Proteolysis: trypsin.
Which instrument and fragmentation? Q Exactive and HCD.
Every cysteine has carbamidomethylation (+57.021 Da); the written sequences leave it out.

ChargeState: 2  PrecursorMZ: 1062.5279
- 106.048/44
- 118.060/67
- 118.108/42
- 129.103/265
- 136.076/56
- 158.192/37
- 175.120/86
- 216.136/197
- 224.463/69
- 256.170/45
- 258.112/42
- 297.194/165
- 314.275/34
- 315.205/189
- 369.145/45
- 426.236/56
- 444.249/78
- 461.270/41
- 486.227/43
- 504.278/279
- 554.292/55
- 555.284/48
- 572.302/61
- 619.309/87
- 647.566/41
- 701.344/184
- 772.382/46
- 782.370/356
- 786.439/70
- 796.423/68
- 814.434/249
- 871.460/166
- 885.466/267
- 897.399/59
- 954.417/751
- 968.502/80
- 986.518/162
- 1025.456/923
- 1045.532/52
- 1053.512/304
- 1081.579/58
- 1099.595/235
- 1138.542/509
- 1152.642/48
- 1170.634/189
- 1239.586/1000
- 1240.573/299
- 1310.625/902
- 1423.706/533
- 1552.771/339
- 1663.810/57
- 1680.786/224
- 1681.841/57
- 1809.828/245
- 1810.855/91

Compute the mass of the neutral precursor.
Take the m/z, subtract 1.00728, multiply what remains by 2, and you get 2123.041 Da.

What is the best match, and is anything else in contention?
SKVEQELATLAGDYDEVTR
Certainty: 0.99
Alternative assignments: none

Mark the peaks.
Y immonium = 136.076 | y1 = 175.120 | b2 = 216.136 | b3-H2O = 297.194 | b3 = 315.205 | b4-H2O = 426.236 | b4 = 444.249 | y4 = 504.278 | b5-H2O = 554.292 | b5-NH3 = 555.284 | b5 = 572.302 | y5 = 619.309 | b6 = 701.344 | y6 = 782.370 | a7 = 786.439 | b7-H2O = 796.423 | b7 = 814.434 | b8 = 885.466 | y7 = 897.399 | y8 = 954.417 | b9-H2O = 968.502 | b9 = 986.518 | y9 = 1025.456 | p-H2O++ = 1053.512 | b10-H2O = 1081.579 | b10 = 1099.595 | y10 = 1138.542 | b11-H2O = 1152.642 | b11 = 1170.634 | y11 = 1239.586 | y12 = 1310.625 | y13 = 1423.706 | y14 = 1552.771 | y15-NH3 = 1663.810 | y15 = 1680.786 | y16 = 1809.828

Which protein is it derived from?
Paramyosin (A0A2P0XJ16), residues 656 to 674; it is shared, with other genes numbering 1.

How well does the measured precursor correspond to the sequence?
The expected m/z is 1062.5264, making the error +1.4 ppm.

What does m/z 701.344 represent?
The annotation at m/z 701.344 is b6, which stands for the first 6 residues (SKVEQE), charge 1+.